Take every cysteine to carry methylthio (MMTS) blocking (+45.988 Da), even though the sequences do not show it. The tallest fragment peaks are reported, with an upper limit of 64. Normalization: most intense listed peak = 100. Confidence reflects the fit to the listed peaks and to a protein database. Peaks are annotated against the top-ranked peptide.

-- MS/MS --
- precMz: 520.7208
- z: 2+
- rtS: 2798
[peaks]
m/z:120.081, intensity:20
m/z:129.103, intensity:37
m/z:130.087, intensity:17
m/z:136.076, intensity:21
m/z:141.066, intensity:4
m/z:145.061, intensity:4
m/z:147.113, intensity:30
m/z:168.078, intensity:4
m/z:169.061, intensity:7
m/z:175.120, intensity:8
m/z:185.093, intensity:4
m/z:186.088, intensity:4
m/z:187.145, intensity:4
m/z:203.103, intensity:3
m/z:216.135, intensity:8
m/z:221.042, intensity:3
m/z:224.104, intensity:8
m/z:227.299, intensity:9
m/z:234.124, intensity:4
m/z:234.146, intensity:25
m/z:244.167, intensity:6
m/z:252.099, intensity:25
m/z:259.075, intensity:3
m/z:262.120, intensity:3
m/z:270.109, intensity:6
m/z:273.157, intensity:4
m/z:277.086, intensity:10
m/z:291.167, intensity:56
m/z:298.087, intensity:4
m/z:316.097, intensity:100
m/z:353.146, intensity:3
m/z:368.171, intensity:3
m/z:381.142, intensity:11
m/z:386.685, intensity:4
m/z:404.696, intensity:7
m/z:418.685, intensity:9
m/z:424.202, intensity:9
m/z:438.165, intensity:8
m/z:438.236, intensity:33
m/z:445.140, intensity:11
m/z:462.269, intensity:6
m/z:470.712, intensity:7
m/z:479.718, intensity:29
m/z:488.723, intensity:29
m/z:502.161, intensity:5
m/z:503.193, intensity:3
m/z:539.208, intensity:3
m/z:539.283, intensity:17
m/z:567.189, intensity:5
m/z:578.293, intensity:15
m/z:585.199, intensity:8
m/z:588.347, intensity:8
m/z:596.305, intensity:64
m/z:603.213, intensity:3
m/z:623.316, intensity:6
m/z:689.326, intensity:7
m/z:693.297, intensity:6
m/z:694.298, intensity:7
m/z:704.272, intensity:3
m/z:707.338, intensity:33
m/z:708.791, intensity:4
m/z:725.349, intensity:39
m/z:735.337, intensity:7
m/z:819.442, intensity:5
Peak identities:
* 147.113 = y1
* 234.146 = y2
* 291.167 = y3
* 438.236 = y4
* 539.283 = y5
* 596.305 = y6
* 725.349 = y7
* 169.061 = b2
* 316.097 = b3
* 445.140 = b4
* 502.161 = b5
* 603.213 = b6
* 129.103 = y1-H2O
* 130.087 = y1-NH3
* 216.135 = y2-H2O
* 273.157 = y3-H2O
* 578.293 = y6-H2O
* 707.338 = y7-H2O
* 252.099 = b3-CH4SO
* 298.087 = b3-H2O
* 381.142 = b4-CH4SO
* 438.165 = b5-CH4SO
* 539.208 = b6-CH4SO
* 585.199 = b6-H2O
* 141.066 = a2
* 488.723 = parent-CH4SO++
* 145.061 = internal GS
* 259.075 = internal M(+15.99)E-H2O
* 277.086 = internal M(+15.99)E
* 120.081 = imm. F
Possible sequences:
* (-17.03)-QGM(+15.99)EGTFGSK	0.99
PTMs: cyclisation to pyroglutamate on the N-terminus and oxidation on M3 | Calculated mass: 1039.4281 Da | Precursor mass error: -1.0 ppm | Matched intensity: 74% | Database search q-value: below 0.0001 | Residues whose order the peaks leave open: Q1-G2

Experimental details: Taxonomy: Arabidopsis thaliana. Sample conditions: strain: Col-0; material: seedlings, 7-day-old; extract: streptavidin pull-down of biotinylated proteins, on-bead trypsin digest. Enzyme: trypsin. The instrument was Orbitrap Exploris 480, and the fragmentation method was HCD.